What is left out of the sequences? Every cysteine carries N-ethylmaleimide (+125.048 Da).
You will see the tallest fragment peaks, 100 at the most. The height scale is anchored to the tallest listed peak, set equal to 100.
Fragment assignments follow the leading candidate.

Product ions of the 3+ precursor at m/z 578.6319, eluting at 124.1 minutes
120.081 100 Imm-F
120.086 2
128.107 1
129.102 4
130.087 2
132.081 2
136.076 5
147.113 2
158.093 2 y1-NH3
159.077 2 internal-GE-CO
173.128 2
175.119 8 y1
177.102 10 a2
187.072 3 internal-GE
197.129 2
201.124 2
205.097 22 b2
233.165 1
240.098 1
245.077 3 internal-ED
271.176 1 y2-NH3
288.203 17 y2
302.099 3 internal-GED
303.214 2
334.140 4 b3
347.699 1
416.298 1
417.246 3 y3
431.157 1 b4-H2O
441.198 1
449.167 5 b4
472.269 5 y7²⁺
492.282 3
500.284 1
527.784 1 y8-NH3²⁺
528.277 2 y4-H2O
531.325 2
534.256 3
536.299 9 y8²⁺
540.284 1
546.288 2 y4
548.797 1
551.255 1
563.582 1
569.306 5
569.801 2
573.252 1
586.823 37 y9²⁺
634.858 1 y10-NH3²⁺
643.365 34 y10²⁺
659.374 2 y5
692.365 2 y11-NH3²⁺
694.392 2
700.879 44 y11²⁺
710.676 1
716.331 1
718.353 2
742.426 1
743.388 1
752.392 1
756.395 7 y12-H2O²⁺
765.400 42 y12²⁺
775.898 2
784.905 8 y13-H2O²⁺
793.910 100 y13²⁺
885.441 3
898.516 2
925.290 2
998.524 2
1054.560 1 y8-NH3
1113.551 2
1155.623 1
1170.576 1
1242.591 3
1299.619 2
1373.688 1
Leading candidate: FGEDITQQRIEELR
P(correct): 99%
Molecular formula: C74H120N22O26; Mass error: -0.3 ppm; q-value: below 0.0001; Protein match: GH16847p (Tbc1d8-9, Q9VP46); Organism: Drosophila melanogaster; Neutral mass: 1732.874 Da; Stretches of unproven order: Q8-R9

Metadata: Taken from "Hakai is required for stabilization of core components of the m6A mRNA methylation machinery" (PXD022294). Source species: Drosophila melanogaster. The sample: strain: S2R+; material: cells; genotype: control knockdown (lacZ dsRNA). Proteins were cut into peptides with trypsin. Which instrument and fragmentation? Q Exactive Plus and HCD.